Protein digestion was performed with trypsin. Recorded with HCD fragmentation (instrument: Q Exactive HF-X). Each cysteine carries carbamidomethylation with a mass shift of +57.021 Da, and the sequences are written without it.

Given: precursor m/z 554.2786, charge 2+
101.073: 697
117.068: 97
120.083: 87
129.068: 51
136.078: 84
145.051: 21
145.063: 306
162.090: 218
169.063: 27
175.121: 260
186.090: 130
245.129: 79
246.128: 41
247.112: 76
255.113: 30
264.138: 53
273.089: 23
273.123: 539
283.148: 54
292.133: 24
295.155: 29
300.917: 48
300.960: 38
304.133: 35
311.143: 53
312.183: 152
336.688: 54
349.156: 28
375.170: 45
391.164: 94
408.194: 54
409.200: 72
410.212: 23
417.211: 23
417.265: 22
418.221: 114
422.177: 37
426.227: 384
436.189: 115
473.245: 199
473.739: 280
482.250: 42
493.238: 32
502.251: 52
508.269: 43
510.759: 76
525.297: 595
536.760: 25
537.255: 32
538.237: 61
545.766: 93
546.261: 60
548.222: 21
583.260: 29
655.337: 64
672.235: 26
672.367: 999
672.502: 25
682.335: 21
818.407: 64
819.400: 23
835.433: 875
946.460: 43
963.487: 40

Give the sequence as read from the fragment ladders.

For precursor m/z 554.2786 and charge 2+: neutral mass 1106.543 Da.

y ladder as read from the C-terminus, with water plus a proton (19.018) as the base:
y1 175.121: +156.103 = R
y2 312.183: +137.062 = H
y3 426.227: +114.044 = N
y4 525.297: +99.070 = V
y5 672.367: +147.070 = F
y6 835.433: +163.066 = Y
y7 963.487: +128.054 = Q
Final y -> MH+: 144.06 = a mass that would fit G + S

b ladder (N-terminus first), start = proton (1.007):
b2 145.063: +144.056 = a mass that would fit G + S
b3 273.123: +128.060 = Q
b4 436.189: +163.066 = Y
b5 583.260: +147.071 = F
b6 682.335: +99.075 = V
Gap between the last b ion and the whole peptide (MH+, less water): 407.20 = an unresolved gap

Together the steps give [144.056]QYFVNHR, with each open stretch written as its mass.

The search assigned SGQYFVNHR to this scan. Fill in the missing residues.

144.056 = SG (calculated 144.053)
The peptide's calculated mass is 1106.526 Da.

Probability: 0.99
Matched peaks: 101.073 [Q immonium]; 117.068 [a2]; 120.083 [F immonium]; 136.078 [Y immonium]; 145.063 [b2]; 175.121 [y1]; 186.090 [int GQ]; 245.129 [a3]; 255.113 [b3-H2O]; 264.138 [int QY-CO]; 273.123 [b3]; 283.148 [int YF-CO]; 292.133 [int QY]; 295.155 [y2-NH3]; 311.143 [int YF]; 312.183 [y2]; 336.688 [y5^2]; 349.156 [int GQY]; 408.194 [a4]; 409.200 [y3-NH3]; 410.212 [int YFV]; 418.221 [y6^2]; 426.227 [y3]; 436.189 [b4]; 473.739 [y7-NH3^2]; 482.250 [y7^2]; 502.251 [y8-NH3^2]; 508.269 [y4-NH3]; 510.759 [y8^2]; 525.297 [y4]; 545.766 [parent-NH3^2]; 583.260 [b5]; 655.337 [y5-NH3]; 672.367 [y5]; 682.335 [b6]; 818.407 [y6-NH3]; 835.433 [y6]; 946.460 [y7-NH3]; 963.487 [y7]